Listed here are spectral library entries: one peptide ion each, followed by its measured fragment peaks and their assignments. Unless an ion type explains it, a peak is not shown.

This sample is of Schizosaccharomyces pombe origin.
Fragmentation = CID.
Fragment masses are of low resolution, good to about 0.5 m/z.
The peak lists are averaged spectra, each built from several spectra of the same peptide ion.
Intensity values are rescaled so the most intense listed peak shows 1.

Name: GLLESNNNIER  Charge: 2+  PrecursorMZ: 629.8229
<peaks>
544.9   1.000 = y9^2
846.4   0.997 = y7
975.4   0.646 = y8
304.2   0.340 = y2
847.4   0.322 = y7+i
645.3   0.264 = y5
413.1   0.242 = b4
976.4   0.216 = y8+i
1084.3   0.187 = b10
531.3   0.186 = y4
417.3   0.175 = y3
955.3   0.174 = b9
824.3   0.126 = b8-H2O
596.2   0.115 = b6-H2O
728.3   0.114 = b7
1088.5   0.107 = y9
284.1   0.104 = b3
1085.5   0.078 = b10+i
586.2   0.075 = a6
482.2   0.070 = b5-H2O
842.3   0.062 = b8
1066.4   0.058 = b10-H2O
</peaks>
Probability: 99%

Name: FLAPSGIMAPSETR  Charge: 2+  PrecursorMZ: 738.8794
<peaks>
573.3   1.000 = b6
608.9   0.573 = y12^2
589.3   0.296 = y5
791.3   0.290 = y7
1145.4   0.278 = y11
888.2   0.262 = b9
686.1   0.222 = b7
660.4   0.193 = y6
817.4   0.160 = b8
961.4   0.075 = y9
1216.6   0.074 = y12
1048.4   0.050 = y10
904.4   0.043 = y8
870.3   0.038 = b9-H2O
261.1   0.036 = b2
276.1   0.034 = y2
590.3   0.022 = y5+i
889.1   0.021 = b9+i
962.4   0.019 = y9+i
</peaks>
Probability: 99%

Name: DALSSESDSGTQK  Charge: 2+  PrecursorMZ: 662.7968
<peaks>
653.8   1.000 = precursor-H2O^2
1025.5   0.807 = y10
722.4   0.516 = y7
938.4   0.282 = y9
569.8   0.244 = y11^2
851.4   0.178 = y8
635.5   0.159 = y6
300.1   0.115 = b3
433.3   0.110 = y4
585.3   0.093 = b6-H2O
1007.4   0.083 = y10-H2O
892.5   0.078 = b9
603.2   0.076 = b6
1026.5   0.076 = y10+i
805.2   0.046 = b8
605.5   0.039 = y12^2
</peaks>
Probability: 99%

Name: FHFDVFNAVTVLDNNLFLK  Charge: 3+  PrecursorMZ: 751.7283
<peaks>
924.1   1.000 = b16^2
1053.8   0.789 = y18^2
863.5   0.689 = y7
976.5   0.541 = y8
695.8   0.516 = b12^2
630.4   0.374 = b11-H2O^2
407.3   0.304 = y3
1176.6   0.200 = y10
634.4   0.184 = y5
864.4   0.182 = y7+i
977.5   0.180 = y8+i
639.4   0.178 = b11^2
589.7   0.170 = b10^2
588.8   0.158 = y10^2
867.4   0.149 = b15^2
1177.7   0.133 = y10+i
1075.6   0.123 = y9
810.5   0.111 = b14^2
959.5   0.104 = y8-NH3
</peaks>
Probability: 99%

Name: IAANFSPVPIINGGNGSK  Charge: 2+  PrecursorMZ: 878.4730
<peaks>
956.4   1.000 = y10
1152.6   0.992 = y12
1239.6   0.500 = y13
957.5   0.405 = y10+i
1153.5   0.405 = y12+i
783.5   0.307 = b8-NH3
1240.6   0.262 = y13+i
633.3   0.227 = y7
586.4   0.220 = b6-H2O
746.4   0.210 = y8
800.4   0.179 = b8
784.4   0.123 = b8-NH3+i
782.5   0.112 = b8-H2O
869.3   0.111 = precursor-H2O^2
1123.7   0.093 = b11
1386.6   0.093 = y14
747.5   0.092 = y8+i
517.3   0.076 = b5
519.2   0.076 = y6
620.5   0.060 = y13^2
750.9   0.057 = y15^2
1222.6   0.056 = y13-NH3
1135.6   0.053 = y12-NH3
1124.8   0.047 = b11+i
634.3   0.046 = y7+i
616.3   0.044 = y7-NH3
801.5   0.042 = b8+i
993.6   0.041 = b10-NH3
1134.6   0.038 = y12-H2O
1105.6   0.036 = b11-H2O
1055.5   0.036 = y11
</peaks>
Probability: 99%